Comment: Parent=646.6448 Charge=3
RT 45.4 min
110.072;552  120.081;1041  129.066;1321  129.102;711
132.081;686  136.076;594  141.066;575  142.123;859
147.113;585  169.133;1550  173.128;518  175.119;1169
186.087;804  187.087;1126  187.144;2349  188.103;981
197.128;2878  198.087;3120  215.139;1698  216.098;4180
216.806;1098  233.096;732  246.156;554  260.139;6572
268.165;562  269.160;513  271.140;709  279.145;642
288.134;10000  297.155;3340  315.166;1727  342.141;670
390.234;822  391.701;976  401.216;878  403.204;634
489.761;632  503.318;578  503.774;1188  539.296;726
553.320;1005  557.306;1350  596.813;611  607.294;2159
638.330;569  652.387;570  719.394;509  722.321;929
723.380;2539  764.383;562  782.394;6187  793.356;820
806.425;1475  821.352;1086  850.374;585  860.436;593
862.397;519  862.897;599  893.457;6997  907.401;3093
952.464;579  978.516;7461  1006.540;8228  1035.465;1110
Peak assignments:
mz,ion
175.119,y1
403.204,y3
607.294,y5
722.321,y6
793.356,y7
850.374,y8
907.401,y9
1035.465,y10
862.397,y16^2
215.139,b2
197.128,b2-18
268.165,b3-18
187.144,a2
120.081,imm. F
862.897,y16^2 isotope
Best candidate: LTAGFGNK[GG]QGGADGFNNR (confident, 99%)
Mods: a diglycine remnant of ubiquitin on K8
Molecular formula: C81H124N28O28
Monoisotopic mass: 1936.9140 Da
Bond coverage: 9 of 17
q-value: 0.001
Order taken from the database: L1-T2, A3-K8, G14-F15

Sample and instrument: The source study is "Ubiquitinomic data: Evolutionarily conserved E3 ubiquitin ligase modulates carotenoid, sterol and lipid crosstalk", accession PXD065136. Organism(s): Phaffia rhodozyma. Sample details: strain: CBS 6938; genotype: wild type; material: cells; time: 12 h culture; extract: K-ε-GG ubiquitin remnant peptide enrichment. The digestion used trypsin. The mass spectrometer used was Q Exactive HF-X, with HCD as the fragmentation method.